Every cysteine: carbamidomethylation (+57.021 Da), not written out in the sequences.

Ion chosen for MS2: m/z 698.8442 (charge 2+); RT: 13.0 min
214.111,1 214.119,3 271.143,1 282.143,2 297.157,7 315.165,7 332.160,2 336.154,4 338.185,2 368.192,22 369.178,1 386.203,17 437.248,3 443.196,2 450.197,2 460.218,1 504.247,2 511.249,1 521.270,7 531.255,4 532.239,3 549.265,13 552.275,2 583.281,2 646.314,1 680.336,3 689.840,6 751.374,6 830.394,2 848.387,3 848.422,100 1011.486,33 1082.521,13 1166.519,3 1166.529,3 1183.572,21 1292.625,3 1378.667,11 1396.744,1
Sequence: NVTAYPAQDVYR (0.99)
Modified residues: none; Calculated monoisotopic mass: 1395.6783 Da; Precursor error: -3.2 ppm; Intensity explained: 90%; Backbone bonds with an ion: 9 of 11; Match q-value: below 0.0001; From protein: DJ-1 family protein (Amuc_0946, B2UQP3); Location: 117-128; Taxon: Akkermansia muciniphila
Annotated peaks: 214.119 b2, 297.157 b3-18, 315.165 b3, 332.160 int(AYP), 336.154 int(TAY), 338.185 y2, 368.192 b4-18, 369.178 b4-17, 386.203 b4, 437.248 y3, 460.218 int(YPAQ), 511.249 int(PAQDV), 521.270 a5, 531.255 b5-18, 532.239 b5-17, 549.265 b5, 552.275 y4, 583.281 y10-18^2+, 646.314 b6, 680.336 y5, 689.840 p-18^2+, 751.374 y6, 848.422 y7, 1011.486 y8, 1082.521 y9, 1166.529 y10-17, 1183.572 y10

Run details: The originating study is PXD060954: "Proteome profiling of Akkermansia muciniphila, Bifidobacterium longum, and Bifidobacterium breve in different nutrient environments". Taxonomy: Akkermansia muciniphila ATCC BAA-835. The study asks how glycans shape growth and protein expression of Akkermansia muciniphila, Bifidobacterium breve and Bifidobacterium longum in monoculture and pairwise co-culture. Cultures were grown anaerobically for 24 h in BHI base medium alone or with glucose + N-acetylglucosamine, mucin or arabinoxylan, with three biological replicates each, and analysed by label-free proteomics. Protein digestion was performed with trypsin. Instrument of acquisition: timsTOF Pro.